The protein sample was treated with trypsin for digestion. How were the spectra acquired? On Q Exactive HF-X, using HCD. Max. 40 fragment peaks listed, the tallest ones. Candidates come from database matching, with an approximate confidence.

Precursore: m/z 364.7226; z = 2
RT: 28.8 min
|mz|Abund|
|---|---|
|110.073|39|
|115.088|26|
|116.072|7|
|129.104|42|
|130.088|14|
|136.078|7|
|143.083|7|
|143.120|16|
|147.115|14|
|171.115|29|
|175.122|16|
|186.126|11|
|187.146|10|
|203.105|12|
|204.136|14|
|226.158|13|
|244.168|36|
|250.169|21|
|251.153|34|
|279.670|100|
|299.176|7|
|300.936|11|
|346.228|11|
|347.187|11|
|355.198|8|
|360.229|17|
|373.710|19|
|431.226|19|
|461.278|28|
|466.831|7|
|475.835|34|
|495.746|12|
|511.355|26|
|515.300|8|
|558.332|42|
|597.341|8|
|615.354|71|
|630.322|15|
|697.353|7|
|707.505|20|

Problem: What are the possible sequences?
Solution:
#1 LGPTGVGK [99%]

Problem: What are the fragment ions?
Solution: 147.12 = y1, 204.14 = y2, 360.23 = y4, 461.28 = y5, 558.33 = y6, 279.67 = y6++, 615.35 = y7, 171.12 = b2, 129.10 = y1-H2O, 130.09 = y1-NH3, 186.13 = y2-H2O, 597.34 = y7-H2O, 299.18 = y7-H2O++, 143.12 = a2

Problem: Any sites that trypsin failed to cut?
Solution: Count: 0.